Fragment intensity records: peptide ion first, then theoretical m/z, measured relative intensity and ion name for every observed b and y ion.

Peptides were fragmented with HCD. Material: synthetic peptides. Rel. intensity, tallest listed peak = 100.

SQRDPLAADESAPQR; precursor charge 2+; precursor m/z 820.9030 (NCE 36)
1154.580 / 100% (y11)
487.226 / 76% (b4)
687.342 / 60% (y6)
954.464 / 52% (b9)
175.119 / 32% (y1)
558.299 / 30% (y5)
873.406 / 22% (y8)
372.199 / 20% (b3)
1241.576 / 20% (b12)
216.098 / 20% (b2)
944.443 / 19% (y9)
400.230 / 14% (y3)
802.369 / 13% (y7)
1269.607 / 10% (y12)
713.358 / 10% (y13++)
471.267 / 9% (y4)
1083.506 / 9% (b10)
1057.527 / 9% (y10)
839.437 / 8% (b8)
768.400 / 7% (b7)
697.363 / 7% (b6)
1466.687 / 6% (b14)

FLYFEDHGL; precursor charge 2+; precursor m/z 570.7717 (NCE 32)
880.384 / 100% (y7)
717.320 / 58% (y6)
261.160 / 47% (b2)
326.182 / 46% (y3)
441.209 / 28% (y4)
570.252 / 20% (y5)
132.102 / 15% (y1)
993.468 / 12% (y8)

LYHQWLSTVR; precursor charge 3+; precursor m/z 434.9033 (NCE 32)
462.267 / 100% (y4)
175.119 / 18% (y1)
375.235 / 17% (y3)
575.351 / 16% (y5)
542.272 / 14% (b4)
414.214 / 12% (b3)
889.489 / 10% (y7)
728.352 / 9% (b5)
761.430 / 8% (y6)
274.187 / 8% (y2)
513.778 / 5% (y8++)
445.248 / 4% (y7++)
364.679 / 3% (b5++)
595.309 / 1% (y9++)
277.155 / 1% (b2)
231.637 / 1% (y4++)
188.121 / 1% (y3++)
421.221 / 1% (b6++)
841.436 / 1% (b6)
271.640 / 1% (b4++)

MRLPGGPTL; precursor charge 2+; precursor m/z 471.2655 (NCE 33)
612.329 / 100% (b6)
132.102 / 16% (y1)
810.429 / 15% (b8)
555.307 / 12% (b5)
288.149 / 12% (b2)
401.233 / 11% (b3)
355.194 / 6% (b7++)
330.202 / 5% (y3)
306.668 / 5% (b6++)
405.718 / 5% (b8++)
541.298 / 4% (y6)
233.150 / 2% (y2)
654.382 / 1% (y7)
498.286 / 1% (b4)
278.157 / 1% (b5++)

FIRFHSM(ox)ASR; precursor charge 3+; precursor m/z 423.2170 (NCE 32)
333.188 / 100% (y3)
351.198 / 62% (b5++)
504.246 / 50% (y8++)
394.714 / 42% (b6++)
175.119 / 37% (y1)
567.255 / 31% (y5)
701.388 / 30% (b5)
417.261 / 30% (b3)
560.788 / 24% (y9++)
262.151 / 20% (y2)
480.223 / 19% (y4)
564.329 / 19% (b4)
468.231 / 8% (b7++)
352.661 / 7% (y6++)
284.131 / 7% (y5++)
261.160 / 6% (b2)
426.195 / 6% (y7++)
503.750 / 4% (b8++)
240.615 / 3% (y4++)
704.314 / 3% (y6)
851.383 / 2% (y7)
209.134 / 1% (b3++)
167.098 / 1% (y3++)

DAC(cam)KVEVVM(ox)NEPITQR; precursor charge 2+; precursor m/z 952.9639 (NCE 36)
614.362 / 100% (y5)
347.102 / 73% (b3)
574.265 / 66% (b5)
175.119 / 44% (y1)
857.448 / 31% (y7)
1004.483 / 28% (y8)
703.308 / 28% (b6)
1202.620 / 25% (y10)
1103.551 / 25% (y9)
1331.662 / 24% (y11)
404.225 / 21% (y3)
187.071 / 12% (b2)
475.197 / 12% (b4)
743.405 / 12% (y6)
802.376 / 9% (b7)
1430.731 / 8% (y12)

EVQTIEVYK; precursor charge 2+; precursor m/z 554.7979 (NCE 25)
752.419 / 100% (y6)
538.287 / 79% (y4)
880.477 / 63% (y7)
310.176 / 56% (y2)
651.371 / 42% (y5)
440.742 / 30% (y7++)
409.245 / 27% (y3)
229.118 / 23% (b2)
147.113 / 17% (y1)
357.177 / 13% (b3)
490.277 / 6% (y8++)
571.309 / 4% (b5)
458.225 / 3% (b4)
799.420 / 3% (b7)
700.351 / 1% (b6)
376.713 / 1% (y6++)
326.189 / 1% (y5++)

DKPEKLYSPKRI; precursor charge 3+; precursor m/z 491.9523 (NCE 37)
763.446 / 100% (y6)
615.864 / 62% (y10++)
600.383 / 60% (y5)
513.351 / 54% (y4)
876.530 / 52% (y7)
502.816 / 33% (y8++)
1004.625 / 21% (y8)
244.129 / 16% (b2)
567.338 / 14% (y9++)
257.179 / 13% (y4++)
1133.668 / 8% (y9)
300.695 / 8% (y5++)
288.203 / 6% (y2)
416.298 / 6% (y3)
356.205 / 5% (b6++)
438.769 / 4% (y7++)
382.227 / 3% (y6++)
132.102 / 2% (y1)
711.404 / 1% (b6)

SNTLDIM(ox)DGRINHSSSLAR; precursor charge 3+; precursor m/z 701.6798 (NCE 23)
844.413 / 100% (y15++)
900.955 / 59% (y16++)
951.479 / 50% (y17++)
730.357 / 40% (y13++)
786.899 / 34% (y14++)
202.082 / 29% (b2)
303.130 / 24% (b3)
599.326 / 21% (y11++)
620.336 / 10% (y6)
531.241 / 9% (b5)
416.214 / 8% (b4)
656.839 / 8% (y12++)
644.325 / 5% (b6)
742.352 / 4% (b13++)
533.304 / 4% (y5)
436.223 / 3% (y8++)
175.119 / 3% (y1)

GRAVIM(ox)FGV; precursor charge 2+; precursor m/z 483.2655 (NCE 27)
644.355 / 100% (b6)
322.681 / 47% (b6++)
791.423 / 39% (b7)
497.319 / 35% (b5)
848.445 / 35% (b8)
175.108 / 33% (y2)
322.176 / 27% (y3)
424.726 / 20% (b8++)
118.086 / 17% (y1)
396.215 / 13% (b7++)
384.235 / 10% (b4)
469.212 / 6% (y4)
249.163 / 4% (b5++)
214.130 / 1% (b2)
582.296 / 1% (y5)
285.167 / 1% (b3)